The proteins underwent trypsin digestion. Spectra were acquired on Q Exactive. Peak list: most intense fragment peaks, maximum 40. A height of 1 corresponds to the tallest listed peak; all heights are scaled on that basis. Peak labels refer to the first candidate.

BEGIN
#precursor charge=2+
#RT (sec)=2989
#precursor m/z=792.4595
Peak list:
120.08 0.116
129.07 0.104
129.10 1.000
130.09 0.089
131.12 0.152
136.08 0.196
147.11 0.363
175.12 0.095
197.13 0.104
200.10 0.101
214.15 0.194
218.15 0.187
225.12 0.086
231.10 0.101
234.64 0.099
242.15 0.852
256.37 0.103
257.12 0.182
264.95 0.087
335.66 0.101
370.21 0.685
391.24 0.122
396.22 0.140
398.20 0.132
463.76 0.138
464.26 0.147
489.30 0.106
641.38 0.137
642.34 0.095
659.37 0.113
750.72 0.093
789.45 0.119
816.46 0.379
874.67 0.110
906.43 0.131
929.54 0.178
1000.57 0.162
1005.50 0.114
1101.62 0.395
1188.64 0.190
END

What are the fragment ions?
[(218.15, "y2 +KA"), (489.30, "y5 +ATV"), (816.46, "y9"), (929.54, "y10 +L"), (1000.57, "y11 +A"), (1101.62, "y12 +T"), (242.15, "b2 +IQ"), (370.21, "b3 +Q"), (225.12, "b2-NH3"), (214.15, "a2"), (129.07, "internal-GA"), (200.10, "internal-AQ"), (257.12, "internal-QQ")]

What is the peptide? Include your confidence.
IQQLTALGAAQATVKA
Estimated probability: 99%